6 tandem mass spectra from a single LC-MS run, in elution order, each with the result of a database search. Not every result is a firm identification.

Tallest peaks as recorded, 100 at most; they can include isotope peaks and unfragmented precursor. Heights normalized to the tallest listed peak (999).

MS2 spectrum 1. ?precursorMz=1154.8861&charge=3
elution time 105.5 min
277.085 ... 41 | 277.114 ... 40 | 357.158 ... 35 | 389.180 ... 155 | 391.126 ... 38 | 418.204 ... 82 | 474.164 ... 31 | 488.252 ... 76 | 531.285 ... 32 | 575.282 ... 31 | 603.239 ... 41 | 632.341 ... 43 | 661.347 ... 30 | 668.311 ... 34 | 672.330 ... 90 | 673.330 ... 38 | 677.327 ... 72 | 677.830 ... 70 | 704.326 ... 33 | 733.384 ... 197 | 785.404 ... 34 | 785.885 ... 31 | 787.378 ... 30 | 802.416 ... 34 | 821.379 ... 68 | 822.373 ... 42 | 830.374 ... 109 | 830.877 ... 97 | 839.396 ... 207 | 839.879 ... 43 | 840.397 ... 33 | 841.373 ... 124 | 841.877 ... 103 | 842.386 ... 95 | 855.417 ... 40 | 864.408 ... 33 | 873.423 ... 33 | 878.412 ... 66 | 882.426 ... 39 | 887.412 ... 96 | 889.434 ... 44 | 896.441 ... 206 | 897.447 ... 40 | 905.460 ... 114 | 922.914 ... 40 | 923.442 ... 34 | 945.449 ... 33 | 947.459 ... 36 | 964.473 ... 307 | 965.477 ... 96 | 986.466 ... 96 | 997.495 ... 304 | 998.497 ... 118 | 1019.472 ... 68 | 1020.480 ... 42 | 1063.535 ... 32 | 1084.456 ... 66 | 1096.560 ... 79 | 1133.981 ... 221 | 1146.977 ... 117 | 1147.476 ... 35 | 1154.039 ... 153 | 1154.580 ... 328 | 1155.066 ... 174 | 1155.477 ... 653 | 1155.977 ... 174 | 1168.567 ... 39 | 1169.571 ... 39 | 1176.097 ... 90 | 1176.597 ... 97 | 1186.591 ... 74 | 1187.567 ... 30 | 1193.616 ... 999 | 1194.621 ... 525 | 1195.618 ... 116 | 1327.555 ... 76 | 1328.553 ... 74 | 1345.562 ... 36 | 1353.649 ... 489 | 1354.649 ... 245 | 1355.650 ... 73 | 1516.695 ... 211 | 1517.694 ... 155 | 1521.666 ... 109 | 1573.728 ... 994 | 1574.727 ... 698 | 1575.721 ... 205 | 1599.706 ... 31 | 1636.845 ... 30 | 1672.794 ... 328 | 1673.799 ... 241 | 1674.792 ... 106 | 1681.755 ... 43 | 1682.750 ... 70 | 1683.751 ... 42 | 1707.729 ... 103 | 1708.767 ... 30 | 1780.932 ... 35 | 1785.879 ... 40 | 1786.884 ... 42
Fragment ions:
277.085: M(ox)E internal
357.158: C(cam)PV internal
391.126: M(ox)EN internal
418.204: y3+
531.285: y4+
632.341: y5+
668.311: y11-H2O++
677.327: y11++
677.830: y11++ isotope
733.384: y6+
787.378: y13++
821.379: b7-H2O+
830.374: b14-H2O++
830.877: b14-H2O++ isotope
839.396: b7+
840.397: b7+ isotope
887.412: b15-NH3++
896.441: y7+
897.447: y7+ isotope
945.449: b16++
986.466: b8+
997.495: y8+
998.497: y8+ isotope
1096.560: y9+
1168.567: b10-H2O+
1169.571: b10-H2O+ isotope
1186.591: b10+
1193.616: y10+
1194.621: y10+ isotope
1195.618: y10+ 2nd isotope
1353.649: y11+
1354.649: y11+ isotope
1355.650: y11+ 2nd isotope
1516.695: y12+
1517.694: y12+ isotope
1573.728: y13+
1574.727: y13+ isotope
1575.721: y13+ 2nd isotope
1672.794: y14+
1673.799: y14+ isotope
1674.792: y14+ 2nd isotope
1785.879: y15+
1786.884: y15+ isotope
Potential peptides:
1. (carb)-TKHENSVFTVM(ox)ENTLVGYC(cam)PVTYTTLNER, 0.45
2. TK(carb)HENSVFTVM(ox)ENTLVGYC(cam)PVTYTTLNER, 0.40
3. other, 0.15
Same sequence; the site is what is uncertain.
Neutral mass: 3461.636 Da

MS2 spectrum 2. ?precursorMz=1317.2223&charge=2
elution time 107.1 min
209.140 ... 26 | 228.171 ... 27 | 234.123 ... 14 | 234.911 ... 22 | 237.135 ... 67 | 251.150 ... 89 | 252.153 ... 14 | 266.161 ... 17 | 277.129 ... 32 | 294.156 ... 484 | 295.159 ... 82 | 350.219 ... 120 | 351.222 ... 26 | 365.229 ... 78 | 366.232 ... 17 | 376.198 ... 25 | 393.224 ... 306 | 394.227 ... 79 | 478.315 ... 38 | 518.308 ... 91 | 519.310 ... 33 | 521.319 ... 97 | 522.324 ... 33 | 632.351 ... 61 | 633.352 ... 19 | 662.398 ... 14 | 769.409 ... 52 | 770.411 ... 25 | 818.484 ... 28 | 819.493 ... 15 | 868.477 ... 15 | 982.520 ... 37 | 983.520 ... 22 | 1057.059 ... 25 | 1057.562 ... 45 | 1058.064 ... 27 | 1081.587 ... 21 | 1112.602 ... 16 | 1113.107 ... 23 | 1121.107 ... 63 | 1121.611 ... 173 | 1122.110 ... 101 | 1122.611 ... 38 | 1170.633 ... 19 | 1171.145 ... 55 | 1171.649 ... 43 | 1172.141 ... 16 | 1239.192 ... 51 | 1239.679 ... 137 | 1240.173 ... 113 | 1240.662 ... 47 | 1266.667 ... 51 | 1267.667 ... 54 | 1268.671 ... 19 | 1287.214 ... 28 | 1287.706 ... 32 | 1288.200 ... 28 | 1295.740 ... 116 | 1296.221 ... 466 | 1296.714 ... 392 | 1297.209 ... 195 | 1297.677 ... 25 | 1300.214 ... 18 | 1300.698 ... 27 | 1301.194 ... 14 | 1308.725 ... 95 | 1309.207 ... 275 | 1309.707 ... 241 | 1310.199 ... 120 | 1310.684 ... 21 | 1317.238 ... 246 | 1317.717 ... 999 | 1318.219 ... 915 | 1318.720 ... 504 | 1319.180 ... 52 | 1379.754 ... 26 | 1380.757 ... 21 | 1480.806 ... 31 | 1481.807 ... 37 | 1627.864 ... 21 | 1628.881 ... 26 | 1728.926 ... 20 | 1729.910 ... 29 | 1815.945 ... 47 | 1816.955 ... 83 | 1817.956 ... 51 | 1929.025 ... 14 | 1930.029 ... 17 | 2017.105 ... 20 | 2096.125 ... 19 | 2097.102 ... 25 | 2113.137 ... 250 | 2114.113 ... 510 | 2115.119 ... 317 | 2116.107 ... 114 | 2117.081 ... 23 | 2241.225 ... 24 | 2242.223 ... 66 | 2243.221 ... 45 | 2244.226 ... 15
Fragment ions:
209.140: HV-CO internal
228.171: VK internal
237.135: HV internal
266.161: a2+
294.156: b2+
295.159: b2+ isotope
365.229: a3+
366.232: a3+ isotope
393.224: b3+
394.227: b3+ isotope
518.308: y4+
519.310: y4+ isotope
521.319: b4+
522.324: b4+ isotope
632.351: y5+
633.352: y5+ isotope
769.409: y6+
770.411: y6+ isotope
818.484: b7+
819.493: b7+ isotope
868.477: y7+
982.520: y8+
983.520: y8+ isotope
1057.059: y19++
1057.562: y19++ isotope
1058.064: y19++ 2nd isotope
1081.587: y9+
1112.602: y20-NH3++
1113.107: y20-NH3++ isotope
1121.107: y20++
1170.633: y21++
1266.667: y11+
1267.667: y11+ isotope
1268.671: y11+ 2nd isotope
1379.754: y12+
1380.757: y12+ isotope
1480.806: y13+
1481.807: y13+ isotope
1627.864: y14+
1628.881: y14+ isotope
1728.926: y15+
1815.945: y16+
1816.955: y16+ isotope
1817.956: y16+ 2nd isotope
1929.025: y17+
1930.029: y17+ isotope
2113.137: y19+
2241.225: y20+
Potential peptides:
1. (carb)-LHVKPSISTFTLGQVNVHNPFVR, 0.90
PTMs: carbamylation on the N-terminus
Molecular formula: C120H189N35O32
Share of listed intensity explained: 28%
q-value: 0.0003
Neutral mass: 2632.430 Da

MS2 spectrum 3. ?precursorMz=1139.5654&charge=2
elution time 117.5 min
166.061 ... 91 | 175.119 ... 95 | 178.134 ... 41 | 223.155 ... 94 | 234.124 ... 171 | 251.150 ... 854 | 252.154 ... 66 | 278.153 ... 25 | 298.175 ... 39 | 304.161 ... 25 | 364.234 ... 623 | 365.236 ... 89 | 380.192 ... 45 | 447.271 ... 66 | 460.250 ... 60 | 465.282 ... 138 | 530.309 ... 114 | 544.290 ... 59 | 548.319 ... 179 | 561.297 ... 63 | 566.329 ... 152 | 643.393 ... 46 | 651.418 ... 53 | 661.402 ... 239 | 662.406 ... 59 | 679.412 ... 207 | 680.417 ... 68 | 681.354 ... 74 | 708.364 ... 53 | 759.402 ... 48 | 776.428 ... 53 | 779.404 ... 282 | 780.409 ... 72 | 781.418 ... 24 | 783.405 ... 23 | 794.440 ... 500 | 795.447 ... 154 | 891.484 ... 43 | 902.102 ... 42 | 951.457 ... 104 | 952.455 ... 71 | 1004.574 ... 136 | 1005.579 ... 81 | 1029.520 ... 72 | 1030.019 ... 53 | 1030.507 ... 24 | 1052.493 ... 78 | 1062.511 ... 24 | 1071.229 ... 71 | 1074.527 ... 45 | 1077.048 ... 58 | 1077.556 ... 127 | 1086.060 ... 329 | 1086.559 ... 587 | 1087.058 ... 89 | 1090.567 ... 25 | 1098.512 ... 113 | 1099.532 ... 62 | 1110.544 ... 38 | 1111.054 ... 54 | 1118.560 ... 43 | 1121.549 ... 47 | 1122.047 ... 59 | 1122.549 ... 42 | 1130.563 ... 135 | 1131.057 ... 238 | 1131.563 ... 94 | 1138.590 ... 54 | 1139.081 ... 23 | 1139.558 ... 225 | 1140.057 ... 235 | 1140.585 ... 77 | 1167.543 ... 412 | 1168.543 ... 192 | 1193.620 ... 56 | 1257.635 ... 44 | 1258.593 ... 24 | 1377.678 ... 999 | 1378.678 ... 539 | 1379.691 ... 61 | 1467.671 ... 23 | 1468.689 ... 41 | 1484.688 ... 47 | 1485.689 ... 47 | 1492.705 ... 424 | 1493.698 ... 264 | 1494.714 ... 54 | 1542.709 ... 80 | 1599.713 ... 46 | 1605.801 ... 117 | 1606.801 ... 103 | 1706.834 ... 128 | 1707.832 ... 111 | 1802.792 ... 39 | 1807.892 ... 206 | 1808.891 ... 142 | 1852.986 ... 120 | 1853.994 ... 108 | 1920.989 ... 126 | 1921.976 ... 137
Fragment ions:
175.119: y1+
223.155: a2+
251.150: b2+
252.154: b2+ isotope
304.161: y2+
364.234: b3+
365.236: b3+ isotope
447.271: b4-H2O+
460.250: y4+
465.282: b4+
548.319: b5-H2O+
561.297: y5+
566.329: b5+
651.418: a6+
661.402: b6-H2O+
662.406: b6-H2O+ isotope
679.412: b6+
680.417: b6+ isotope
708.364: y6+
776.428: b7-H2O+
779.404: y7+
780.409: y7+ isotope
781.418: y7+ 2nd isotope
794.440: b7+
795.447: b7+ isotope
951.457: y9+
952.455: y9+ isotope
1052.493: b19++
1098.512: y10+
1130.563: precursor-H2O++
1131.057: precursor-NH3++
1131.563: precursor-NH3++ isotope
1139.558: precursor++
1140.057: precursor++ isotope
1467.671: y13-NH3+
1484.688: y13+
1485.689: y13+ isotope
1599.713: y14+
Potential peptides:
1. LHLTTIDP(ox)IC(cam)FGDAFTGVER, 0.65
2. other, 0.35
Neutral mass: 2277.116 Da

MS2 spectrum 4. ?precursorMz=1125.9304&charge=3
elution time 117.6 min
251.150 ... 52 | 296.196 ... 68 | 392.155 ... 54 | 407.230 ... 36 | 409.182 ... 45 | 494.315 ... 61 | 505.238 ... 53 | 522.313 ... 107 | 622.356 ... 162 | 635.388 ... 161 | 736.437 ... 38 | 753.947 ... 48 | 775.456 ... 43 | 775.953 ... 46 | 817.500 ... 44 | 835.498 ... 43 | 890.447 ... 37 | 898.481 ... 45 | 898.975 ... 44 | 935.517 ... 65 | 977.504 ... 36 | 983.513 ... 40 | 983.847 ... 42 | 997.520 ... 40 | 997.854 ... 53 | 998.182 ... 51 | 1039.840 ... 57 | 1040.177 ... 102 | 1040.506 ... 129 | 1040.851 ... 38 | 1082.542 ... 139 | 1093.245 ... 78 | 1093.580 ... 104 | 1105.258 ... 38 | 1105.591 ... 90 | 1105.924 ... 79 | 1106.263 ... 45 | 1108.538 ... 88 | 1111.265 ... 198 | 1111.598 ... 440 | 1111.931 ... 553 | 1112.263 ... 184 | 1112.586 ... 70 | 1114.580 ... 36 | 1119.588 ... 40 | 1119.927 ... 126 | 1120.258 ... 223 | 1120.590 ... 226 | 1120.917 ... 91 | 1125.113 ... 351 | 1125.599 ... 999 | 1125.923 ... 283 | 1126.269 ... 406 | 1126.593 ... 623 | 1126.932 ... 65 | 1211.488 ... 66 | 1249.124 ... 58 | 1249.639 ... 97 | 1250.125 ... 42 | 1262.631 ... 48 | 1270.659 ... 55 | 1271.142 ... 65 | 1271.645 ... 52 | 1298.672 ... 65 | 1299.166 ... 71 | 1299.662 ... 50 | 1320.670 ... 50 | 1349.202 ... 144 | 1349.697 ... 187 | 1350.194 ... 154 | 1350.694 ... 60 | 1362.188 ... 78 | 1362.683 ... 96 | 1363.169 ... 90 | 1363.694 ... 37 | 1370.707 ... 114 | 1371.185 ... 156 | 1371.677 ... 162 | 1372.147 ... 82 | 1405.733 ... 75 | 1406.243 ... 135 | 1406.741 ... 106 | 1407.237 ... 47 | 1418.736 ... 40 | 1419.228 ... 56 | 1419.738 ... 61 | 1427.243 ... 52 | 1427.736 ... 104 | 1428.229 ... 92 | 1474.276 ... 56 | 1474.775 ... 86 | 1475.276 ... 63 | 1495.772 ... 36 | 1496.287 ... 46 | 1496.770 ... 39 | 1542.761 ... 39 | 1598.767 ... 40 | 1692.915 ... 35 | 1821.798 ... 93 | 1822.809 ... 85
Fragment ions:
296.196: b3-H2O+
522.313: b5+
635.388: b6+
736.437: b7+
753.947: y12++
817.500: b8-H2O+
835.498: b8+
1119.927: precursor-H2O+++
1120.258: precursor-H2O+++ isotope
1120.590: precursor-H2O+++ 2nd isotope
1120.917: precursor-H2O+++ 3rd isotope
1125.923: precursor+++
1271.142: y20++
1271.645: y20++ isotope
1320.670: y21++
1362.188: y22-H2O++
1362.683: y22-H2O++ isotope
1371.185: y22++
1371.677: y22++ isotope
1418.736: y23-H2O++
1419.228: y23-H2O++ isotope
1419.738: y23-H2O++ 2nd isotope
1427.736: y23++
1428.229: y23++ isotope
Potential peptides:
1. VTLAHLTVVQE(co2)LC(cam)DMDLLKTPEHFPIRR, 0.35
2. other, 0.65
Neutral mass: 3374.769 Da

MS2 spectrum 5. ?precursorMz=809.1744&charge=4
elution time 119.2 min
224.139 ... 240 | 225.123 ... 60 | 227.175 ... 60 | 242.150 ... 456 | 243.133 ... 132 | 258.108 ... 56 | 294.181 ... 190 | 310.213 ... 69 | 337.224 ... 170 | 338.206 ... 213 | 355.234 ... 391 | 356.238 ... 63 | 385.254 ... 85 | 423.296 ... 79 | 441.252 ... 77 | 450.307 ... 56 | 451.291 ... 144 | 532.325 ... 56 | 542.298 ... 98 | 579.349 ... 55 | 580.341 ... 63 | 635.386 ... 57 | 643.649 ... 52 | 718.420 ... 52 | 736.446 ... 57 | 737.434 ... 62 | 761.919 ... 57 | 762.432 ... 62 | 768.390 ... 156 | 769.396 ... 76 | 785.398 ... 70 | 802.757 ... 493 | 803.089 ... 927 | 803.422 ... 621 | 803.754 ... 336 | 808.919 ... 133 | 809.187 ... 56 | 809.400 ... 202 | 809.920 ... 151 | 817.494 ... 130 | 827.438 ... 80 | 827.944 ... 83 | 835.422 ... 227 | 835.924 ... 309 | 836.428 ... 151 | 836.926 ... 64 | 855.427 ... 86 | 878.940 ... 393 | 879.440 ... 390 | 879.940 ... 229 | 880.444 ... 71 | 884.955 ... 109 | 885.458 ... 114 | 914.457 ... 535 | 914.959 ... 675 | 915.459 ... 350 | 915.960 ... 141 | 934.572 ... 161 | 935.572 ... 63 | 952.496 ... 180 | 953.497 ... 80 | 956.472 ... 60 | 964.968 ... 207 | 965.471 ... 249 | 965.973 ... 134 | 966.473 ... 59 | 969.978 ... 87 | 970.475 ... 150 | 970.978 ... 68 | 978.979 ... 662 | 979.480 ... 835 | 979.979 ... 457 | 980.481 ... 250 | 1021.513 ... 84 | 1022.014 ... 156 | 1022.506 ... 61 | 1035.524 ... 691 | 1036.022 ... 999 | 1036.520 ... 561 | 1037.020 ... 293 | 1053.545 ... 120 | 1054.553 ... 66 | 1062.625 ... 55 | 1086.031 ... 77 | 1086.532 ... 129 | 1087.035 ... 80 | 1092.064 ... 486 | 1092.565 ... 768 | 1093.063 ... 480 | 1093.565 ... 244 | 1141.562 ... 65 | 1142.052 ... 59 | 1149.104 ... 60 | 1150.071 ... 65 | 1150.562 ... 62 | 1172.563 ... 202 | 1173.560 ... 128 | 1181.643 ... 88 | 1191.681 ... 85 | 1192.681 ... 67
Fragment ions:
385.254: y3+
532.325: y4+
635.386: b6+
718.420: b7-H2O+
736.446: b7+
817.494: b8-H2O+
934.572: b9+
935.572: b9+ isotope
956.472: y15-H2O++
969.978: b17++
970.475: b17++ isotope
970.978: b17++ 2nd isotope
1022.014: y16++
1062.625: b10+
1086.532: y17++
1087.035: y17++ isotope
1141.562: y18-H2O++
1191.681: b11+
1192.681: b11+ isotope
Potential peptides:
1. VTLAHLTVVQELC(cam)DMDLLK(cm)TPEHFPIR, 0.35
2. other, 0.65
Neutral mass: 3232.668 Da

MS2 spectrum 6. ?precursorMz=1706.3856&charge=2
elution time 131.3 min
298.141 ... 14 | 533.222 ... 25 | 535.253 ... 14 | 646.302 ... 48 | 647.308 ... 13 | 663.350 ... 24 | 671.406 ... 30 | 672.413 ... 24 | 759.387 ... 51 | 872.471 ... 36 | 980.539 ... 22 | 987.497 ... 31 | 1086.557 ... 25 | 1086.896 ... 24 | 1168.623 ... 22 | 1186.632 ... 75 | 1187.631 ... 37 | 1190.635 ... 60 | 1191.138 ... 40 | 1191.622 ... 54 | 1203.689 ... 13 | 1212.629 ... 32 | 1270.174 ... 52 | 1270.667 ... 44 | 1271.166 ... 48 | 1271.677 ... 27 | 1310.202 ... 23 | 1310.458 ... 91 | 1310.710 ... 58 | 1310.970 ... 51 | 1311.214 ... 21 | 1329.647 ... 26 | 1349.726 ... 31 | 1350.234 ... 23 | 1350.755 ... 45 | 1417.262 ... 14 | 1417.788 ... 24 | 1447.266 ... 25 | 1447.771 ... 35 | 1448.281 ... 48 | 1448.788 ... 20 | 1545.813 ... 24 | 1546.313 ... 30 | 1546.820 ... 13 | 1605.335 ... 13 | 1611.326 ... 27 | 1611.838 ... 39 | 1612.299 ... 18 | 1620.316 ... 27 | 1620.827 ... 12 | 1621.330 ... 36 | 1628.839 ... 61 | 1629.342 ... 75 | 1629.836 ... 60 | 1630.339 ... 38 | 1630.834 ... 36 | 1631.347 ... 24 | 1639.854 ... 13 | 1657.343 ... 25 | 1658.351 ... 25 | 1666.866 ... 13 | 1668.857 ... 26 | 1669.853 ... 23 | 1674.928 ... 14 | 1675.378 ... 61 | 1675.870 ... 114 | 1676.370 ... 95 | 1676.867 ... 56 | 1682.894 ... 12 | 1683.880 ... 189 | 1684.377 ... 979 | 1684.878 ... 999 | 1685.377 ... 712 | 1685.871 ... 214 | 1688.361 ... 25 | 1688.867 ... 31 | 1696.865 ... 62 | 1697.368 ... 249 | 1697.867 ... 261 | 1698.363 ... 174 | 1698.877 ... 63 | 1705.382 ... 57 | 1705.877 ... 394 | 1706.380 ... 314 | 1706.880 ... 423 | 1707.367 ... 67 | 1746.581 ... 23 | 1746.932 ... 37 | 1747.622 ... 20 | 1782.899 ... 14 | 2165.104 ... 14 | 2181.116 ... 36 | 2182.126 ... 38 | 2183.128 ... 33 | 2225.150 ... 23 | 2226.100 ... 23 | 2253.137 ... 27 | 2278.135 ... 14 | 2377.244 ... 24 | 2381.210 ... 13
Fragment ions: no assignments
Potential peptides: unknown
Neutral mass: 3410.757 Da

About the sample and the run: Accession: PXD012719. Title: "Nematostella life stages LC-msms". organism=Nematostella vectensis. The digest was prepared with trypsin. Spectra were acquired by HCD fragmentation; the instrument was Q Exactive.